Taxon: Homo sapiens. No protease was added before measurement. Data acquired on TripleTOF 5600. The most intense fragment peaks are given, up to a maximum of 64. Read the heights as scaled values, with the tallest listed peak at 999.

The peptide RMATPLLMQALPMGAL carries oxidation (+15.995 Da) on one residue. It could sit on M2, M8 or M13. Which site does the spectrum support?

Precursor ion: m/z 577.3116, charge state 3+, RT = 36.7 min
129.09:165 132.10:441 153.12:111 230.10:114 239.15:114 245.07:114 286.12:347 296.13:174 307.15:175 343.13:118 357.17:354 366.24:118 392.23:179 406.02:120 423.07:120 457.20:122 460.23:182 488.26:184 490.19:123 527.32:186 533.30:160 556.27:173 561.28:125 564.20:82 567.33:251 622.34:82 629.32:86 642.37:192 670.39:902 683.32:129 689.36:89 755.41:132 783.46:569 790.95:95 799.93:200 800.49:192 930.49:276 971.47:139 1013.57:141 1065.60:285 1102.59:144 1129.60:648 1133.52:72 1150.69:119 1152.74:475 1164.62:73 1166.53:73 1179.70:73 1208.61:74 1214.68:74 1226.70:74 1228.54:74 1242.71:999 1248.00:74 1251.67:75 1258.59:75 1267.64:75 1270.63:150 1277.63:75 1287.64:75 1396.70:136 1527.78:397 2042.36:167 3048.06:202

Site assignment: M8 (RMATPLLM(ox)QALPMGAL). Compatible with b8+ at 930.49, b10+ at 1129.60 and b11+ at 1242.71: M8. Not compatible: M13. There is a fit between b7++ at 392.23, b4+ at 460.23 and b7+ at 783.46 and M8, and none between b7++ at 392.23, b4+ at 460.23 and b7+ at 783.46 and M2.

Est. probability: 99%
Fragment annotation:
y1+	132.10
internal-PMG	286.12
b7++	392.23
b4+	460.23
y5+	488.26
a6+	642.37
b6+	670.39
b14-H2O++	755.41
b7+	783.46
b15++	799.93
b8+	930.49
b10-CH4SO+	1065.60
b10+	1129.60
a11+	1214.68
b11+	1242.71
b14+	1527.78